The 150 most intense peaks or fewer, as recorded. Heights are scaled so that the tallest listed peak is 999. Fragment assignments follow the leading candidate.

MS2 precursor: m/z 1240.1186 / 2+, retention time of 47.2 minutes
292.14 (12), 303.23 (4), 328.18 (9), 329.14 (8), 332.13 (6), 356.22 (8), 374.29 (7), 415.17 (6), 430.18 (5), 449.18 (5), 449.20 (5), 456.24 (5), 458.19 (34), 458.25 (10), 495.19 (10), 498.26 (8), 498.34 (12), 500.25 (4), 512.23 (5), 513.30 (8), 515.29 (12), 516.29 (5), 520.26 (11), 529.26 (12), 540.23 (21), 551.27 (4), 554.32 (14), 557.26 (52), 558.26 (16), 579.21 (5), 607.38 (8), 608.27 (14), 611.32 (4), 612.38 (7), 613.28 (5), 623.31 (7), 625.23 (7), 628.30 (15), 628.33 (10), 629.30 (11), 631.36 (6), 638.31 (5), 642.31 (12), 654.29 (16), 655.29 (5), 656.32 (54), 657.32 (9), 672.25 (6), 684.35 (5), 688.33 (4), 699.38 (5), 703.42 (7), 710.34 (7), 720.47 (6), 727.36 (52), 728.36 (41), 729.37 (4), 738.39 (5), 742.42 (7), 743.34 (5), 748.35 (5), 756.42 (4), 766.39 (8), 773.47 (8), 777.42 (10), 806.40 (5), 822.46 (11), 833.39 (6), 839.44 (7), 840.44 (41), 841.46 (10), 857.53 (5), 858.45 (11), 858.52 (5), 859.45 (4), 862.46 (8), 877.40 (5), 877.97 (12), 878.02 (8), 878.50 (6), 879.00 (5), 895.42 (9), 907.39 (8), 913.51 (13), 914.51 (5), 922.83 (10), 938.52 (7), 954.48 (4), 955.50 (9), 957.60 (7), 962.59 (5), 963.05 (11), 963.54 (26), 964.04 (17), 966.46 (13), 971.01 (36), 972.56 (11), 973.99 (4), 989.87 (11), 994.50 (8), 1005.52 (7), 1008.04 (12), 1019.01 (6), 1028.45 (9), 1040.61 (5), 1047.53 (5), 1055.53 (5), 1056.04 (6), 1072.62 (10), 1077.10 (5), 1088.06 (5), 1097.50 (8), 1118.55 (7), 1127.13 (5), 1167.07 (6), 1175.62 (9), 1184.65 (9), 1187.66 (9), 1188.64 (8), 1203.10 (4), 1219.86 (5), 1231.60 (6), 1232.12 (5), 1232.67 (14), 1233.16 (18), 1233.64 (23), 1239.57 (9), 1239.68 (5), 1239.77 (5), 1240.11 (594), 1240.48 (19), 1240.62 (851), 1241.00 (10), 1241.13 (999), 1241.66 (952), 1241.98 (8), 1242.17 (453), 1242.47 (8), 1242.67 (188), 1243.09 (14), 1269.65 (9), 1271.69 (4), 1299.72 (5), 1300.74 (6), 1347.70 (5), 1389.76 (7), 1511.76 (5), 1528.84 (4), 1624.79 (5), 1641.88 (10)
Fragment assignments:
* 498.26 = y(4)-NH3
* 515.29 = y(4)
* 516.29 = y(4) M+1
* 742.42 = y(6)
* 839.44 = y(7)-NH3
* 895.42 = b(8)
* 1097.50 = b(10)
* 1167.07 = b(21)^2
* 1231.60 = precursor-NH3^2
* 1240.11 = precursor^2
* 1240.62 = precursor^2 M+1
* 1241.13 = precursor^2 M+2
* 1269.65 = y(11)
Interpretation: YGGFDLLEMAIEGVQNLNPDRK
Match confidence: 0.90
Chemical formula: C109H171N29O35S; Calculated monoisotopic mass: 2478.2213 Da; Mass error: +0.5 ppm; Cleavages seen: 6 of 21; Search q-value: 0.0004; Residues the ladder does not order: Y1-E8, M9-A10, E12-N16, L17-N18, P19-R21

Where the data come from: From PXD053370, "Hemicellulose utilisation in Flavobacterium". Sampled organism(s): Flavobacterium sp. F52. Conditions of this sample: strain: DSM2064 (UW101); material: whole cells; medium: minimal A medium with glucose. Proteolysis: trypsin. The mass spectrometer used for acquisition was Orbitrap Fusion.